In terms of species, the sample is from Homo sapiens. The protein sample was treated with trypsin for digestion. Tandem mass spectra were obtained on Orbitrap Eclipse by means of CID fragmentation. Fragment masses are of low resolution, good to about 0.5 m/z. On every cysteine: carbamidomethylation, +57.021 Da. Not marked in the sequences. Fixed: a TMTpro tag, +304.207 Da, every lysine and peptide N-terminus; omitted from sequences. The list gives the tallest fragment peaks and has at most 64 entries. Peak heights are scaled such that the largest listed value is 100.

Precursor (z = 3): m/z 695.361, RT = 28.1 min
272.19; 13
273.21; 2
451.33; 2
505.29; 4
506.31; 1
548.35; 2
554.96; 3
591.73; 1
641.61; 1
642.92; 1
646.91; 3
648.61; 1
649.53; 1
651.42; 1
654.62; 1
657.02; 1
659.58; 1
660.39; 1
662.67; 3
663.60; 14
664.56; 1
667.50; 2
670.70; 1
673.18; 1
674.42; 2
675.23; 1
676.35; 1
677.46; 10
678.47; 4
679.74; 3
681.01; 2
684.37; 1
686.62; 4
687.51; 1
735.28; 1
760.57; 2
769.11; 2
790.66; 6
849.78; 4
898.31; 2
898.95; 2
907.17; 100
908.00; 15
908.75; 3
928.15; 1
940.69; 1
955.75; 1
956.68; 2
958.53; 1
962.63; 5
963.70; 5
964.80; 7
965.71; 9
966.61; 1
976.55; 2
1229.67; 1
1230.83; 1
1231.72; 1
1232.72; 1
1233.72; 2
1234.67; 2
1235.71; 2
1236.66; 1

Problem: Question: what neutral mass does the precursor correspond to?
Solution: 2083.061 Da, from (m/z − 1.00728) × 3.

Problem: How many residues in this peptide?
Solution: The peptide has 14 residues.

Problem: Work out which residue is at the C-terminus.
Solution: Arginine, R.

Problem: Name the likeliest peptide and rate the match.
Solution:
- KGQEMNATGGDDPR (confidence 0.90)

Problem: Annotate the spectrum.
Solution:
ion	m/z
y2 +PR	272.19
b11^2	849.78
b12^2 +D	907.17

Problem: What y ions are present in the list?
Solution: y2.